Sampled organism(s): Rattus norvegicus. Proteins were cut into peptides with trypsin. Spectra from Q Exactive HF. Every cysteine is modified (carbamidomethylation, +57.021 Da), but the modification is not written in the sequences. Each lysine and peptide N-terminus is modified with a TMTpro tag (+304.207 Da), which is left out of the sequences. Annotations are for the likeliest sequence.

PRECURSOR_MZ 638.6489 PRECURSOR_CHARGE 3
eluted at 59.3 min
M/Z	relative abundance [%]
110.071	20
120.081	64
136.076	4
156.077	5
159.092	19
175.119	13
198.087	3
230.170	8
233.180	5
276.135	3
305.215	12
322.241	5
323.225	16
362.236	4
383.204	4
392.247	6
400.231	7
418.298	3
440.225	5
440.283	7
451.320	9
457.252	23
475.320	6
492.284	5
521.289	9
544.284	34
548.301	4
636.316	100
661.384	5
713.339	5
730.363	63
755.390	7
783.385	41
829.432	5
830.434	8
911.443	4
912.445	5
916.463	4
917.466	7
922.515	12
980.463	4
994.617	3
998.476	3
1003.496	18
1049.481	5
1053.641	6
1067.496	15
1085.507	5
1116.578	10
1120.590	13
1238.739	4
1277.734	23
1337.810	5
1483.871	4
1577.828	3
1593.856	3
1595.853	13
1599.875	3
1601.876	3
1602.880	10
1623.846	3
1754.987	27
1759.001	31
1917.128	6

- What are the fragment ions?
  y1: 175.12
y4: 400.23
y5: 457.25
y6: 544.28
y7: 730.36
y8: 829.43
y9: 916.46
y10: 1003.50
b1: 392.25
b2: 521.29
b3: 636.32
b4: 783.39
b5: 911.44
b6: 998.48
b7: 1085.51
y4-17: 383.20
y5-17: 440.23
y7-17: 713.34
b6-18: 980.46
b7-18: 1067.50
a4: 755.39
int FQ: 276.14
imm. F: 120.08
imm. W: 159.09
cleaved tag: 305.22

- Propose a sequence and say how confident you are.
  1) SEDFQSSVWSGPAGR	99%

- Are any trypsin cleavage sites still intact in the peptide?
  None.

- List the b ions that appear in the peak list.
  b1, b2, b3, b4, b5, b6 and b7.

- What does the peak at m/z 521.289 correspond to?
  The m/z 521.289 peak is b2, meaning the first 2 residues (SE), charge 1+.

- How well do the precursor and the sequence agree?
  Calc. m/z 638.6486, error +0.5 ppm.